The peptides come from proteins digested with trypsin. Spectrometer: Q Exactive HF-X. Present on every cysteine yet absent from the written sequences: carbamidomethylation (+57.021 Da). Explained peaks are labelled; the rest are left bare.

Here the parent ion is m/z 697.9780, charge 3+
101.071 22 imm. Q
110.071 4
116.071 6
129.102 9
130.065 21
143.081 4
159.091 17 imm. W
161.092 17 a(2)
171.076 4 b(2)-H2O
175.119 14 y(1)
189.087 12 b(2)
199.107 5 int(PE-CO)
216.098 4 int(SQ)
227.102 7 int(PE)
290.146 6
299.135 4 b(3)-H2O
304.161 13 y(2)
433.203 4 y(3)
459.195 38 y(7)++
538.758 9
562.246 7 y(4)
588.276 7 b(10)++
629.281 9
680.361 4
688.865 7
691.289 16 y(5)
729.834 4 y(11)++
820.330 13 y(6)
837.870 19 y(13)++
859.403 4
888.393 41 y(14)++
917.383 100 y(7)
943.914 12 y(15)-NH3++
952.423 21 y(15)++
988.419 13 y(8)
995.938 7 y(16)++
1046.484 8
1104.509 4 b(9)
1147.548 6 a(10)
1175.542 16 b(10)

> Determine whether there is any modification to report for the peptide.
Negative.

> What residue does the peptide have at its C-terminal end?
R, arginine.

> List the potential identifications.
TSQTSERQWAPEEEEER
Chance of being right: 99%

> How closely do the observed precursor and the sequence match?
Calculated m/z: 697.9786; error: -0.9 ppm.

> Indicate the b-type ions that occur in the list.
b2, b9 and b10.

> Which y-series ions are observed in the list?
y1, y2, y3, y4, y5, y6, y7, y8, y11, y13, y14, y15 and y16.

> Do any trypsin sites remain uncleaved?
No cut occurred after R7, so the count is 1.